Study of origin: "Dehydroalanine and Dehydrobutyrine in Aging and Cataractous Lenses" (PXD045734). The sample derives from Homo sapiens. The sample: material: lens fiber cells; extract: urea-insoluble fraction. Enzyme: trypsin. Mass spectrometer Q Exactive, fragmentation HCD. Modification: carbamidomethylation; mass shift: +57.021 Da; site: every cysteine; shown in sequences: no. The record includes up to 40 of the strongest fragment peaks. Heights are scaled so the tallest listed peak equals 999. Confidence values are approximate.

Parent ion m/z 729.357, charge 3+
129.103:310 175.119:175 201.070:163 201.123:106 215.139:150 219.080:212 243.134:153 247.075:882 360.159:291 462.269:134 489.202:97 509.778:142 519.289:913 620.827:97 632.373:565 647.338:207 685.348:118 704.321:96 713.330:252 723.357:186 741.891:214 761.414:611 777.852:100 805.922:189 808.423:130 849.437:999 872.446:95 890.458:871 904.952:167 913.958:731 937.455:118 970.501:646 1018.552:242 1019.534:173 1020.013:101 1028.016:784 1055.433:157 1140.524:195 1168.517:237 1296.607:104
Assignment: MDLESQIESLKEELGSLSR with a sodium ion in place of a proton (+21.982 Da); the site is not settled
Estimated probability: 0.90
Protein: Phakinin (BFSP2, Q13515); Taxon: Homo sapiens; Observed mass: 2185.049 Da
Fragment ions: 175.12: y1; 462.27: y4; 519.29: y5; 632.37: y6; 761.41: y7; 890.46: y8; 1018.55: y9; 509.78: y9²⁺; 685.35: y12²⁺; 741.89: y13²⁺; 805.92: y14²⁺; 849.44: y15²⁺; 913.96: y16²⁺; 970.50: y17²⁺; 647.34: y17³⁺; 1028.02: y18²⁺; 247.08: b2; 360.16: b3; 489.20: b4; 1055.43: b9; 1168.52: b10; 1296.61: b11; 713.33: b12²⁺; 777.85: b13²⁺; 872.45: y8-H2O; 904.95: y16-H2O²⁺; 704.32: b12-H2O²⁺; 219.08: a2; 1140.52: a10; 723.36: precursor-H2O³⁺; 201.12: internal SL; 215.14: internal LE-CO; 243.13: internal LE